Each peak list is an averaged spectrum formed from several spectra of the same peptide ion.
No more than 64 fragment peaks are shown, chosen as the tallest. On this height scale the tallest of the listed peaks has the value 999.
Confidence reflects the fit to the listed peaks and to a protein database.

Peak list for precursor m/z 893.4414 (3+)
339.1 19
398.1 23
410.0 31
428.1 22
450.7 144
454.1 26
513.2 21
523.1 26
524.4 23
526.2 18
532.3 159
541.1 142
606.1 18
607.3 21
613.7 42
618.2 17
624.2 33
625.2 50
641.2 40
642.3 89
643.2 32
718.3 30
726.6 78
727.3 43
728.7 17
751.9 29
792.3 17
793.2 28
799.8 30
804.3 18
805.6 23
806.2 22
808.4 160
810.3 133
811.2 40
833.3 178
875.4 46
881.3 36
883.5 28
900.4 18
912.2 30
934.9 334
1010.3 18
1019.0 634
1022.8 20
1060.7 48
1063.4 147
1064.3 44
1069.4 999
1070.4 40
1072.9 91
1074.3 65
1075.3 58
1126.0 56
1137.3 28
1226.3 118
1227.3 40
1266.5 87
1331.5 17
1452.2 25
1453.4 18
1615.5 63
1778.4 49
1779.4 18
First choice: ELNAITPAPGFNQVYYPGQDQDIK
Confidence: 0.90
Calculated mass: 2677.3024 Da; Protein match: Ureidoglycolate dehydrogenase (NAD(+)) (allD, P77555); Protein's organism: Escherichia coli; Residues whose order the peaks leave open: E1-A4, P7-A8, P9-V14, P17-Q19, D20-K24
Peak annotations:
y5 618.2
y8^2 450.7
y9 1063.4
y9^2 532.3
y10 1226.3
y16^2 934.9
y18^2 1019.0
y19^2 1069.4
y20^2 1126.0
b4 428.1
b5 541.1
b6 642.3
b8 810.3
b15 1615.5
b15^2 808.4
b4-H2O 410.0
b5-H2O 523.1
b6-H2O 624.2
b6-NH3 625.2
b8-NH3 793.2
a5 513.2
b6 iso1 643.2
b8 iso1 811.2
y9 iso1 1064.3
y10 iso1 1227.3

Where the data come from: The sample under study is from Escherichia coli. Frag. method: CID. Fragment masses are of low resolution, good to about 0.5 m/z.